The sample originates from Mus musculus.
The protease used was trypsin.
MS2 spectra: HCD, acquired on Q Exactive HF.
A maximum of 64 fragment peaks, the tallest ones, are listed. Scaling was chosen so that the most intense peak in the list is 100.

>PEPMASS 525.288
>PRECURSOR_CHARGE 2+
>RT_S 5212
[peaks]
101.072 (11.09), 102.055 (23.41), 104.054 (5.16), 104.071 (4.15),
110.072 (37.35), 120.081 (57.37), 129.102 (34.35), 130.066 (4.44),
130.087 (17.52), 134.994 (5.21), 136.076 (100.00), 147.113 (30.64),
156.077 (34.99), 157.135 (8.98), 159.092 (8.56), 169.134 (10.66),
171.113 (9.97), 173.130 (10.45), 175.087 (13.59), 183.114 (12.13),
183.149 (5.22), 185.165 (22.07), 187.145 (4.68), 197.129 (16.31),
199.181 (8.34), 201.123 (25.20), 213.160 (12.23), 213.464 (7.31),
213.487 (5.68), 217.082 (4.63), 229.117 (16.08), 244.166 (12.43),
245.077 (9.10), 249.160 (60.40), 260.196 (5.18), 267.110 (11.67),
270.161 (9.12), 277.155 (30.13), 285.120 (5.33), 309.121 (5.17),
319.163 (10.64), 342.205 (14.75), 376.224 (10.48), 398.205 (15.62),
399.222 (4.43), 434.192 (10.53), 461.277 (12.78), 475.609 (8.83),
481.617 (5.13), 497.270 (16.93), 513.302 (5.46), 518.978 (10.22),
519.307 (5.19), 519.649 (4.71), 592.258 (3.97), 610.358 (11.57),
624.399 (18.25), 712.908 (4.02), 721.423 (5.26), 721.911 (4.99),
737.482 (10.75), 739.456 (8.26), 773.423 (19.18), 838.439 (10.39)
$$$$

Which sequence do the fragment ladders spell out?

Precursor m/z 525.288 at 2+ works out to 1048.561 Da neutral mass.

y ions, from the C-terminus, starting at water plus a proton (19.018):
y1 156.077: +137.059 = H
y2 285.120: +129.043 = E
y3 398.205: +113.085 = L/I
y4 497.270: +99.065 = V
y5 610.358: +113.088 = L/I
y6 773.423: +163.065 = Y
Step from the last y ion to MH+: 276.15 = a mass that would fit L/I + Y

What the steps support is <276.15>YLVLEH; they leave the rest open. Leu and Ile weigh the same, so both are written L.

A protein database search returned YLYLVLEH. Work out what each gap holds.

Gap 276.15 -> YL (276.147)
Total: 1048.559 Da calculated, 1048.561 Da from the precursor.

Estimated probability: 99%
Identified fragments:
156.077 y1
285.120 y2
398.205 y3
497.270 y4
610.358 y5
773.423 y6
277.155 b2
267.110 y2-H2O
249.160 a2
342.205 int. VLE
376.224 int. YLV
102.055 E immonium
110.072 H immonium
136.076 Y immonium